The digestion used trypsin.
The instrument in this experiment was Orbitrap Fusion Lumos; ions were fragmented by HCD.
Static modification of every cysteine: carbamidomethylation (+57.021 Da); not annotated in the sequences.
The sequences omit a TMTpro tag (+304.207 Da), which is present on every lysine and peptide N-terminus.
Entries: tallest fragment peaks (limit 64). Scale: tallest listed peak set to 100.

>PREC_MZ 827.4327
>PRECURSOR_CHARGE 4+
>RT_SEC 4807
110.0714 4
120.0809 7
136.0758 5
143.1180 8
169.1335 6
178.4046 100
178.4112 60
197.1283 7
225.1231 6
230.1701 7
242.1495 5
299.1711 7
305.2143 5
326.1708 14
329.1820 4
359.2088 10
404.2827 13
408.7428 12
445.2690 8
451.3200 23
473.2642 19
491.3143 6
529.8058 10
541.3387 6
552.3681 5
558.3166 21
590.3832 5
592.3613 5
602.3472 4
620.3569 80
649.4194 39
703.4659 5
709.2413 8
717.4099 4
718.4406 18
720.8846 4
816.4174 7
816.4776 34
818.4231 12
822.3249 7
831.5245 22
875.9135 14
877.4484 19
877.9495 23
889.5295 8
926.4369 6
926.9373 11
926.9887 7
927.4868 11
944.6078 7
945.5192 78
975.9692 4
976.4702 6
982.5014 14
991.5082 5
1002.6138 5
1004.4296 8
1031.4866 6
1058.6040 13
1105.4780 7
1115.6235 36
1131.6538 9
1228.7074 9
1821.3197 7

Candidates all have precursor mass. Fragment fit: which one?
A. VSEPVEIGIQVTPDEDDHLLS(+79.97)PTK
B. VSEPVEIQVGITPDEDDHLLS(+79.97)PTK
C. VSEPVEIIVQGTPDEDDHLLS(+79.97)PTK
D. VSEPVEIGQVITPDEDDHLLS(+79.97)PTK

Answer: A
b and y ions matched in the spectrum: 16 for A, 13 for B, 13 for C and 14 for D.

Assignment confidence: 99%
Explained peaks: imm(H) 110.0714, int PV-CO 169.1335, int PV 197.1283, int IQ 242.1495, int GIQ 299.1711, cleaved tag 305.2143, int EPV 326.1708, int QVT 329.1820, b1 404.2827, y1 451.3200, b2 491.3143, y7-H3PO4(2+) 541.3387, y2 552.3681, a3 592.3613, b3-H2O 602.3472, b3 620.3569, y3 649.4194, int PDEDDH 709.2413, b4 717.4099, y4-H3PO4 718.4406, y10-H3PO4(2+) 720.8846, y4 816.4174, b5 816.4776, y5-H3PO4 831.5245, y12(2+) 875.9135, y13-H3PO4(2+) 877.4484, y13-H3PO4(2+)+i 877.9495, y13(2+) 926.4369, y13(2+)+i 926.9373, y14-H3PO4(2+) 926.9887, y14-H3PO4(2+)+i 927.4868, y6-H3PO4 944.6078, b6 945.5192, y14(2+) 975.9692, y14(2+)+i 976.4702, y15-NH3(2+) 1031.4866, b7 1058.6040, b8 1115.6235, b9 1228.7074